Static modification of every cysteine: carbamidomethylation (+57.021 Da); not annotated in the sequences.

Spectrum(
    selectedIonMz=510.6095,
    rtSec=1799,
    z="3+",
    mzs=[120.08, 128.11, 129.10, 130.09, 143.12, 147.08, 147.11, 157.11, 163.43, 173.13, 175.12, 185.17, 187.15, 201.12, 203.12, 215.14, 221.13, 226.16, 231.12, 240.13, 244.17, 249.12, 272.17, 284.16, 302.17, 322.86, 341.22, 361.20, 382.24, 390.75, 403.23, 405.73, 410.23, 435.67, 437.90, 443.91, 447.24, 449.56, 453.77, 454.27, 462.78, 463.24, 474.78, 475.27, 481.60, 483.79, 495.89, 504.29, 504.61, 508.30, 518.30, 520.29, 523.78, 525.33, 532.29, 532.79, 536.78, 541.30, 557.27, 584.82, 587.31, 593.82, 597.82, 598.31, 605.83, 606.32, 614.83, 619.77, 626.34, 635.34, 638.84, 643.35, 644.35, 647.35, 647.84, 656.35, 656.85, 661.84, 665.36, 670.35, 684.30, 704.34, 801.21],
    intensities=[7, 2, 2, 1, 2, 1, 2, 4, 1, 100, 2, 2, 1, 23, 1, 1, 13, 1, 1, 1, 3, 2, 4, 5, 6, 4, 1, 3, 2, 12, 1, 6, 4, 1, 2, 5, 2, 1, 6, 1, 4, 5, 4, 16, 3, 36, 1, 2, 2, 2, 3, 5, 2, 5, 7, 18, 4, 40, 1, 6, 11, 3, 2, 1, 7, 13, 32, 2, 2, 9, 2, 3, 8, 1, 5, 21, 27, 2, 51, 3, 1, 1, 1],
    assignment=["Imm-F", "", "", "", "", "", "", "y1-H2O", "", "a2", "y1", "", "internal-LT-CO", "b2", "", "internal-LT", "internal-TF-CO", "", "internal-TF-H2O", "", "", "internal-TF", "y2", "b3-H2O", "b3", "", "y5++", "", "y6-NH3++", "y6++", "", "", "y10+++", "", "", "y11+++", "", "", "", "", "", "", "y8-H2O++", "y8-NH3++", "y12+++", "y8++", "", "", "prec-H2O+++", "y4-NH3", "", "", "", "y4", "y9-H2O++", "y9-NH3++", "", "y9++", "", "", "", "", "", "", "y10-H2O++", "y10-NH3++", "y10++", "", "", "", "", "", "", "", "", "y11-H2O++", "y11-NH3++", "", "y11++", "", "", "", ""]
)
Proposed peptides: {"SLTFN[+0.9840]GEVRPRPR": "99%"}
Modifications: deamidation on N5
Mass error: -2.8 ppm
Matched intensity: 78%
Bond coverage: 10 of 12
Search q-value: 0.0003
Protein: Protein PRRC2C-like (LOC113493000, A0A7E5VE28)
Protein positions: 1514-1526
Precursor neutral mass: 1528.807 Da
Residues the ladder does not order: G6-E7, P10-R11

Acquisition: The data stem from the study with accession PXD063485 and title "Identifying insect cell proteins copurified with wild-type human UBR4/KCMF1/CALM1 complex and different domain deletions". The sample derives from Trichoplusia ni. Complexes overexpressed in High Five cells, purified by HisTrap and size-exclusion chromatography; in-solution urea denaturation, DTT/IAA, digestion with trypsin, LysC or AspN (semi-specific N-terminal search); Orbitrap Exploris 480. Conditions of this sample: strain: High Five cells; material: purified recombinant human UBR4/KCMF1/CALM1 complex with copurified insect proteins; extract: HisTrap affinity and size-exclusion purification. Peptides were produced with trypsin as the protease. Spectra were acquired by HCD fragmentation; the instrument was Orbitrap Exploris 480.